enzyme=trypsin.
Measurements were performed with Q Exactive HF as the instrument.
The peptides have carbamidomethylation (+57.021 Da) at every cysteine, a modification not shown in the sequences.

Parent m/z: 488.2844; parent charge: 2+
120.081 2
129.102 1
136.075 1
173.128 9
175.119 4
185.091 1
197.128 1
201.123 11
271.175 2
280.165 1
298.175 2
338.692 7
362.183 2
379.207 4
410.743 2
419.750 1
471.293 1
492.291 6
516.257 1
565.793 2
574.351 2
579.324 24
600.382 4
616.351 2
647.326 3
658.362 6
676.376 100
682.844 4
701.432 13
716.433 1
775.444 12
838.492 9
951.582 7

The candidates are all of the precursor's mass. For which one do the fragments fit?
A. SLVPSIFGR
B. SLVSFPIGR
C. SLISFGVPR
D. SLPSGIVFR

A, SLVPSIFGR. Match counts for b and y ions: 8 for A, 5 for B, 3 for C and 4 for D.

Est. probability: 99%
Matched peaks: 676.38 is y6+ | 579.32 is y5+ | 775.44 is y7+ | 201.12 is b2+ | 173.13 is a2+ | 338.69 is y6++ | 492.29 is y4+ | 658.36 is y6-H2O+ | 175.12 is y1+ | 379.21 is y3+ | 362.18 is y3-NH3+ | 120.08 is Imm-F | 298.18 is PSI internal | 185.09 is PS internal | 280.17 is PSI-H2O internal | 197.13 is VP internal